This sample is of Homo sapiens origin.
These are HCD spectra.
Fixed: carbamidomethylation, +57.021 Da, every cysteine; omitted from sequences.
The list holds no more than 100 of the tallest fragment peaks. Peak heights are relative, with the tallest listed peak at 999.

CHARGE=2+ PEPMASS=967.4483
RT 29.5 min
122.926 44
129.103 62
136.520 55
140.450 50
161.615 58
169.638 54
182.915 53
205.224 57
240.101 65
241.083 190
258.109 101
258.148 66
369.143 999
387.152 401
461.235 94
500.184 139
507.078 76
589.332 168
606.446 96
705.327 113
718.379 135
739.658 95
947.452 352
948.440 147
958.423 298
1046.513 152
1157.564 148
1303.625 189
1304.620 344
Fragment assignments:
| m/z | ion |
|---|---|
| 461.235 | y4+ |
| 589.332 | y5+ |
| 718.379 | y6+ |
| 947.452 | y8+ |
| 1046.513 | y9+ |
| 1303.625 | y11+ |
| 387.152 | b3+ |
| 129.103 | y1-H2O+ |
| 258.148 | y2-NH3+ |
| 1157.564 | y10-NH3+ |
| 241.083 | b2-H2O+ |
| 369.143 | b3-H2O+ |
| 500.184 | b4-H2O+ |
| 958.423 | parent-H2O++ |
| 240.101 | int(EQ-H2O) |
| 258.109 | int(EQ) |
Proposed peptide: EEQMIEQVNDEKGEQK
Chance of being right: 90%
Other candidates: none
PTMs: none | Molecular formula: C78H128N22O33S | Error: +4.4 ppm | Share of listed intensity explained: 74%